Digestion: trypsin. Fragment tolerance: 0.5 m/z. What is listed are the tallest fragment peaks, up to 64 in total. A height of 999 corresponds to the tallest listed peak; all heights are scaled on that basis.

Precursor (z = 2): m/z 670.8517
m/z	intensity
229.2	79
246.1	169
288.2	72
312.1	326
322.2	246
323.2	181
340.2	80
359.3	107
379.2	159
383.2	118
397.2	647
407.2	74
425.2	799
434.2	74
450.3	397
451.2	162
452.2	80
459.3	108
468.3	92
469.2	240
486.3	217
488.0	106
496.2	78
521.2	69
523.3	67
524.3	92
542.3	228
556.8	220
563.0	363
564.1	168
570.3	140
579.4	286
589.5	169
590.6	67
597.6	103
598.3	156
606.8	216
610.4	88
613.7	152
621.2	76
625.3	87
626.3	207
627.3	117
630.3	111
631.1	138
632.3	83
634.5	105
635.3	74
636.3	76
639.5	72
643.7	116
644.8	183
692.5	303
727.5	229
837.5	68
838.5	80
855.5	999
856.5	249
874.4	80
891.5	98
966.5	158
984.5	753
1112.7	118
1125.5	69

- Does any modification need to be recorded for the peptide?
  No.

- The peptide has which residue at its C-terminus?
  Lysine [K].

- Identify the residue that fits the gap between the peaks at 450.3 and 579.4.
  That is a gap of 129.1, so it matches glutamate (E) (residue mass 129.0).

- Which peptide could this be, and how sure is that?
  NNKEYLEFRK (almost certain, 99%)

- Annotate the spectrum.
  450.3: y3 | 579.4: y4 | 692.5: y5 | 855.5: y6 | 984.5: y7 | 1112.7: y8 | 556.8: y8 2+ | 229.2: b2 | 486.3: b4 | 891.5: b7 | 837.5: y6-H2O | 838.5: y6-NH3 | 966.5: y7-H2O | 340.2: b3-NH3 | 468.3: b4-H2O | 469.2: b4-NH3 | 632.3: b5-NH3 | 874.4: b7-NH3 | 451.2: y3 isotope | 856.5: y6 isotope

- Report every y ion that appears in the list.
  y3, y4, y5, y6, y7 and y8.

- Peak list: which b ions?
  b2, b4 and b7.

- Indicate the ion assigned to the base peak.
  The peak at m/z 855.5 is the ion y6, which here means the last 6 residues (YLEFRK), charge 1+.

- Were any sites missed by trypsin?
  The peptide has 2, after K3 and R9.